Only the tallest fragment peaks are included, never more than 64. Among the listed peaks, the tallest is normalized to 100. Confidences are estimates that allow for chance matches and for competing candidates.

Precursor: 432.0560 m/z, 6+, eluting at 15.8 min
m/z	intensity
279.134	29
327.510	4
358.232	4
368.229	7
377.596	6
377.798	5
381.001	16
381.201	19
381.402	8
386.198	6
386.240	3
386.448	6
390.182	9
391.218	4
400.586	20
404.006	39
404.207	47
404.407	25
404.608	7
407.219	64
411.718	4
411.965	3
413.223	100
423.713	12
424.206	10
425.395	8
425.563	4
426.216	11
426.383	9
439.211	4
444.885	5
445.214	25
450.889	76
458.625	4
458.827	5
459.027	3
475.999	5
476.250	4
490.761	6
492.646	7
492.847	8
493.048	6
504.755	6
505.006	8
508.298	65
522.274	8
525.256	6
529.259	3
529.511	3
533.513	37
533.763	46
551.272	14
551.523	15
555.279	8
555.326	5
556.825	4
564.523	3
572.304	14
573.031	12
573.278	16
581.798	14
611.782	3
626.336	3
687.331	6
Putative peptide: KGLSADDKKEYDEKAAKDKERY
Posterior probability: 60%
Observed mass: 2586.292 Da
Fragment ions:
y8^2 490.761
y8^3 327.510
y10^3 413.223
b4 386.240
b6 572.304
b7 687.331
b12^3 450.889
b4-18 368.229
b6-17 555.279

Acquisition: The sample is from Chlamydomonas reinhardtii. The proteins were cleaved with chymotrypsin. The peptide ions were fragmented by CID; the mass spectrometer was Orbitrap Fusion Lumos.